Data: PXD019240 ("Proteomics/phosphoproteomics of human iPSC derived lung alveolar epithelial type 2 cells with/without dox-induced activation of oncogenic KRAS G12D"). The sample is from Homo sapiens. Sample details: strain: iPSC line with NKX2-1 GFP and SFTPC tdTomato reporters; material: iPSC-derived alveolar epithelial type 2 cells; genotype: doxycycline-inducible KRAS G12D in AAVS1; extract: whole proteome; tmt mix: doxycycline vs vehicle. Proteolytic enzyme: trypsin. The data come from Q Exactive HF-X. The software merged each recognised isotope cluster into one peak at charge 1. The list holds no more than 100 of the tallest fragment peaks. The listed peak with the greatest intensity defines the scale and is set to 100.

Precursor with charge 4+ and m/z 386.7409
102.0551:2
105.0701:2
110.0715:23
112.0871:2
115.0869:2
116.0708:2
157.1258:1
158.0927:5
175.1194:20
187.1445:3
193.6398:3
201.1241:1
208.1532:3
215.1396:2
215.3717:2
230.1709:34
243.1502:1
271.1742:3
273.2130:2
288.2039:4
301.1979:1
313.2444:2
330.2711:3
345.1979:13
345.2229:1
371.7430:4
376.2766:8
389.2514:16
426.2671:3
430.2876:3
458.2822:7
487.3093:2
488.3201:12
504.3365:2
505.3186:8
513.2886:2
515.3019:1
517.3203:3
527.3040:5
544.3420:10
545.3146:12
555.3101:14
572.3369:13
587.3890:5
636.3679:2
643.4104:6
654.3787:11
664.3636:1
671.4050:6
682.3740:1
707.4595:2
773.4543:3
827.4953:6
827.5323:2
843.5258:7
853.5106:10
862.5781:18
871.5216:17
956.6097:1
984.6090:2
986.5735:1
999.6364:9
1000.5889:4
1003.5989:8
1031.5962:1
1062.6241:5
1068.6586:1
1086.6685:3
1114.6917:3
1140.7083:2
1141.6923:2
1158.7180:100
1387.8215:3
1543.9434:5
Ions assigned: 230.17 cleaved tag; 110.07 imm. H; 862.58 y3+; 345.20 b1+; 545.31 b3+; 654.38 a4+; 999.64 y4+; 505.32 y2+; 376.28 y1+; 458.28 b2+; 527.30 b3-H2O+; 1543.94 precursor+; 430.29 a2+; 517.32 a3+; 1086.67 y5+; 487.31 y2-H2O+; 102.06 imm. E; 1068.66 y5-H2O+; 682.37 b4+; 664.36 b4-H2O+
Leading candidate: [TMT6plex]-DLSHK[TMT6plex]EK[TMT6plex] - 99%
PTMs: a TMT 6/10/11-plex tag on the N-terminus, a TMT 6/10/11-plex tag on K5 and a TMT 6/10/11-plex tag on K7; Molecular formula: C60[13C]12H121N14[15N]3O19; Bond coverage: 6 of 6; From protein: PHD finger protein 10 (PHF10, Q8WUB8); Protein's organism: Homo sapiens; Neutral mass: 1542.934 Da; Residues the ladder does not order: none